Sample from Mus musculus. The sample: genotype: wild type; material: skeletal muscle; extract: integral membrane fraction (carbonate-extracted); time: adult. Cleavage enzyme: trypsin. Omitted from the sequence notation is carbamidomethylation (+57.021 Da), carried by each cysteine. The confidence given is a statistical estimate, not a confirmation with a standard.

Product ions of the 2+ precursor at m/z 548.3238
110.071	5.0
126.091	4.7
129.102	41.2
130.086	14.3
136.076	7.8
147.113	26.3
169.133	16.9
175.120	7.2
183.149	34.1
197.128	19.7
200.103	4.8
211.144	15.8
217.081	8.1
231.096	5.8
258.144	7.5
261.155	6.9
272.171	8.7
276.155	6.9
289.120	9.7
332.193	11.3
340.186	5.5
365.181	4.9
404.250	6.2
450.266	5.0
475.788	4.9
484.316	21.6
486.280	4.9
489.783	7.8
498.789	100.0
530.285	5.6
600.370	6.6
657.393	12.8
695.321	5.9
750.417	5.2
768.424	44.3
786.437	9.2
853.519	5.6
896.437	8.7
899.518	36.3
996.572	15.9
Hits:
1. VPLT[+27.9949]GPVKEK	90%
Modifications: formylation on T4
Elemental formula: C50H86N12O15
Calculated mass: 1094.6336 Da
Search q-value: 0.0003
Protein: Sarcoplasmic/endoplasmic reticulum calcium ATPase 1 (Atp2a1, Q8R429)
Residues: 535-544
Species: Mus musculus
Measured neutral mass: 1094.633 Da
Order not shown by the fragments: P6-V7
Marked peaks: 129.10: y1-H2O+ | 130.09: y1-NH3+ | 147.11: y1+ | 169.13: a2+ | 183.15: int PL-CO | 197.13: b2+ | 211.14: int PL | 258.14: y2-H2O+ | 276.16: y2+ | 340.19: int PLT[+27.9949] | 404.25: y3+ | 450.27: y8++ | 489.78: y9-H2O++ | 498.79: y9++ | 600.37: y5+ | 657.39: y6+ | 768.42: y7-H2O+ | 786.44: y7+ | 899.52: y8+ | 996.57: y9+